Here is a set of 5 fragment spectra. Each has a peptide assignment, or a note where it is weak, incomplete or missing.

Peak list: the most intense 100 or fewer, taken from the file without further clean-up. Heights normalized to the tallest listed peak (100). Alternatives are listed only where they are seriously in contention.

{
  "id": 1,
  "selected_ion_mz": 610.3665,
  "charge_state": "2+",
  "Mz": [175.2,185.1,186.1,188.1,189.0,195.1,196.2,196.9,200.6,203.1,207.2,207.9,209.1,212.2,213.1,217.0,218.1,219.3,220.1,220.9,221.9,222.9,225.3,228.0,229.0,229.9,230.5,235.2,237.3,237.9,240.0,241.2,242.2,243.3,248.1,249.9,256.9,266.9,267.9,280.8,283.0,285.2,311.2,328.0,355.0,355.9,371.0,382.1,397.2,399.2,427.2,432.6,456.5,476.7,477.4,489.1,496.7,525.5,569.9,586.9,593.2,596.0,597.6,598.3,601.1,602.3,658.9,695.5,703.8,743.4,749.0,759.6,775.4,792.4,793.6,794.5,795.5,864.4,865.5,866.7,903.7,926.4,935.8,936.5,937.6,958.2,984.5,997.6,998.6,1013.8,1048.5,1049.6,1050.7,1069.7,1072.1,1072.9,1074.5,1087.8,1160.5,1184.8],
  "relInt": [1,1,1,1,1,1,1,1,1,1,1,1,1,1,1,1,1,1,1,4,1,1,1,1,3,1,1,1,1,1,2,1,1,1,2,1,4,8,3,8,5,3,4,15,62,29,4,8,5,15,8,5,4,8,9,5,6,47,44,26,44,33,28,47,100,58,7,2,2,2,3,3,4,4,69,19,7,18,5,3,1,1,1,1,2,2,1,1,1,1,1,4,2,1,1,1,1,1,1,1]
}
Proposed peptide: VAGGAAPSK(+4.03)PASAK(+4.03) (confidence 0.99)
Protein: Nucleolar and coiled-body phosphoprotein 1 (NOLC1, Q14978); Species: Homo sapiens
Fragment annotation: b(4)-H2O 266.9 | b(4) 285.2 | a(5) 328.0 | y(8)(2+) 397.2 | a(6) 399.2 | b(6) 427.2 | y(5) 477.4 | y(11)(2+) 496.7 | y(12)(2+) 525.5 | b(8)-H2O 593.2 | precursor-H2O(2+) 601.1 | b(9) 743.4 | y(8)-H2O 775.4 | y(8) 793.6 | y(8) 13C 794.5 | y(9) 864.4 | y(9) 13C 865.5 | y(12) 1049.6 | y(12) 13C 1050.7

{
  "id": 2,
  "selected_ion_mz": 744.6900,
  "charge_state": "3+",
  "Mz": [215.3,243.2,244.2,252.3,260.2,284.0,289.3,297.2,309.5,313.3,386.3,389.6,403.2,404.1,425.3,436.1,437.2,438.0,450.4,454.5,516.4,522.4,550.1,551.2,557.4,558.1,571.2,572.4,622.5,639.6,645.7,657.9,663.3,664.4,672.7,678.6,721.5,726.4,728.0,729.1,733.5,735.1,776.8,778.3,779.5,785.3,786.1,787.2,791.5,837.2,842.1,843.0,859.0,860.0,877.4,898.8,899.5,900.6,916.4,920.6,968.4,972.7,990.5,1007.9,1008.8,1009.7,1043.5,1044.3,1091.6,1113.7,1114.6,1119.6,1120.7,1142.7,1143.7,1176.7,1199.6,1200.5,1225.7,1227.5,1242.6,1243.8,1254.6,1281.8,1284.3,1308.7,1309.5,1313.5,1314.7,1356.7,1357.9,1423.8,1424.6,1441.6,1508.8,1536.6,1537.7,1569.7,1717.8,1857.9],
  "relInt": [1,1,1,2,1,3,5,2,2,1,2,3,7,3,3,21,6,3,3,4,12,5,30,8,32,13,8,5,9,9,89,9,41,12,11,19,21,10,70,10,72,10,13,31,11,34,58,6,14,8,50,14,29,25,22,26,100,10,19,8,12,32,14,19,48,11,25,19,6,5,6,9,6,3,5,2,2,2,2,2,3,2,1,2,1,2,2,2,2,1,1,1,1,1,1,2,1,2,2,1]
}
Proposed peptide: no confident match

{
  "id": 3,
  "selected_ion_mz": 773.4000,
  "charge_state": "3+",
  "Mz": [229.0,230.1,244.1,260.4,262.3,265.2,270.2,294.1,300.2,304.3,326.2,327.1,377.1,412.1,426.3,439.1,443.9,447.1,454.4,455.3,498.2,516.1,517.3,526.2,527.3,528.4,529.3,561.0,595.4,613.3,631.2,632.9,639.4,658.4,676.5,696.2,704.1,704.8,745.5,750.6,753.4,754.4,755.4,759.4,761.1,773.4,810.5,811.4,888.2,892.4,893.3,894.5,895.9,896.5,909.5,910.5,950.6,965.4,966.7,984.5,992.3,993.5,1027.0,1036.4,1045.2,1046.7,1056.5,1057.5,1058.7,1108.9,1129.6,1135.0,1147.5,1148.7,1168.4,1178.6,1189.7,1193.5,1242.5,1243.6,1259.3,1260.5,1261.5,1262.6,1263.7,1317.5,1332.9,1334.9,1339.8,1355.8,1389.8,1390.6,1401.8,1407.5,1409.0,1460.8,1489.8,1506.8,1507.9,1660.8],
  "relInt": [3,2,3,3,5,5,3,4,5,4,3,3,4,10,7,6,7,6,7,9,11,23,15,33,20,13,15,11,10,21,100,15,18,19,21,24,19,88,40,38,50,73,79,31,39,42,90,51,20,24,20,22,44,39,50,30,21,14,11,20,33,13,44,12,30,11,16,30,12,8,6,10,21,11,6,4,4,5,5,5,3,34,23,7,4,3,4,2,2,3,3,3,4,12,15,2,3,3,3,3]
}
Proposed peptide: VEGTEPTTAFNLFVGNLNFNK(+6.02) (confidence 0.99)
Protein: Nucleolin (NCL, P19338); Species: Homo sapiens
Fragment annotation: b(2) 229.0 | b(5)-H2O 498.2 | b(5) 516.1 | b(6)-H2O 595.4 | b(6) 613.3 | b(12)(2+) 631.2 | b(7)-H2O 696.2 | b(13)(2+) 704.8 | y(6) 755.4 | y(8)-NH3 894.5 | b(17)(2+) 895.9 | y(17)(2+) 966.7 | y(19)(2+) 1045.2 | b(11) 1147.5 | b(12)-H2O 1242.5 | b(12)-NH3 1243.6 | b(12) 1260.5 | b(12) 13C 1261.5 | b(13) 1407.5 | b(14) 1506.8 | b(14) 13C 1507.9

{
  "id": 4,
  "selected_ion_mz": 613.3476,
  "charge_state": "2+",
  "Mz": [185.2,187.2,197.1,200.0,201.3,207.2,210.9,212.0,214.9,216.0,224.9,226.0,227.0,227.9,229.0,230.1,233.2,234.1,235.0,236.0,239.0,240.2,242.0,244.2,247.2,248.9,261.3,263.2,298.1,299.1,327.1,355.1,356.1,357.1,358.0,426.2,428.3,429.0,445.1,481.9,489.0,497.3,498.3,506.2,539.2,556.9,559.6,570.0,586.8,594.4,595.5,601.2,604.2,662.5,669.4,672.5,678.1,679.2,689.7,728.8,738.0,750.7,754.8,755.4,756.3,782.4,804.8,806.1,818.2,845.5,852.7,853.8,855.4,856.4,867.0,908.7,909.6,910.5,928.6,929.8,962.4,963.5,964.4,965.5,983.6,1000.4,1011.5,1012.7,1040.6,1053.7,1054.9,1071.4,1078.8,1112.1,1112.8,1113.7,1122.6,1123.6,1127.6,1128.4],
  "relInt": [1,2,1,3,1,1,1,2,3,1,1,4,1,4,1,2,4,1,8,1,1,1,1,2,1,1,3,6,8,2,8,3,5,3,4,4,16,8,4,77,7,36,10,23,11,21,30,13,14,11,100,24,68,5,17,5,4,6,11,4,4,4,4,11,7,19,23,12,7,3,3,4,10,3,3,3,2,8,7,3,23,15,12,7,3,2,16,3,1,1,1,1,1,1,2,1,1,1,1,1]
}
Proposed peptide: ITTQLDQVTAK(+8.01) (confidence 0.99)
Protein: Early endosome antigen 1 (EEA1, Q15075); Species: Homo sapiens
Fragment annotation: a(2) 187.2 | y(2) 226.0 | b(3)-H2O 298.1 | y(3) 327.1 | y(9)-H2O(2+) 497.3 | y(9)(2+) 506.2 | b(5)-H2O 539.2 | y(10)(2+) 556.9 | precursor-H2O(2+) 604.2 | y(6) 669.4 | b(6) 672.5 | y(7) 782.4 | y(8) 910.5 | y(9) 1011.5 | y(9) 13C 1012.7

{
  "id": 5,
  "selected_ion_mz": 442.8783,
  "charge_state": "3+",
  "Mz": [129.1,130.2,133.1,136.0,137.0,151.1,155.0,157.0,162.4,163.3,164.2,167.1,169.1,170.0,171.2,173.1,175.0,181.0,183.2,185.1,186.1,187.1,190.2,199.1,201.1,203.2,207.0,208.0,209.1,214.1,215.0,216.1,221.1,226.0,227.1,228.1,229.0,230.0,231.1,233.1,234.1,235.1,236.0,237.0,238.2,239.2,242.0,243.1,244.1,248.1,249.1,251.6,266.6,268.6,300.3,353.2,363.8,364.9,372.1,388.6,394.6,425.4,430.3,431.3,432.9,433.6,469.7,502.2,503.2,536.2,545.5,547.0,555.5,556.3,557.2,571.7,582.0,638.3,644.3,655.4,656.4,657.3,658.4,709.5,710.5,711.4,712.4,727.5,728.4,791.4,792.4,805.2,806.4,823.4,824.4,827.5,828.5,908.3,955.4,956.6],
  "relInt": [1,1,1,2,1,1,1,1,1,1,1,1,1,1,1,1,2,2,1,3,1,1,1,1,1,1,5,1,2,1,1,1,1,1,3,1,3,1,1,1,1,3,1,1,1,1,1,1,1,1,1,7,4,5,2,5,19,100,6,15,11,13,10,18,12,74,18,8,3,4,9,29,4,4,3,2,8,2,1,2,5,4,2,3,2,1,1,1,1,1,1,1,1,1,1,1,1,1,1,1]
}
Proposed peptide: YAHQSGFHVDR(+10.01) (confidence 0.99)
Protein: Isoleucine--tRNA ligase, cytoplasmic (IARS1, P41252); Species: Homo sapiens
Fragment annotation: y(1) 185.1 | a(2) 207.0 | b(2) 235.1 | y(2) 300.3 | y(9)(3+) 364.9 | b(3) 372.1 | y(10)(3+) 388.6 | y(8)-H2O(2+) or y(8)-NH3(2+) 469.7 | y(4) 536.2 | y(9)(2+) 547.0 | b(10)(2+) 571.7

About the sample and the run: Sampled organism(s): Homo sapiens. Digestion: trypsin. The spectra were recorded on LTQ Orbitrap Elite. Fragments were measured at unit resolution, so match them within 0.5 m/z.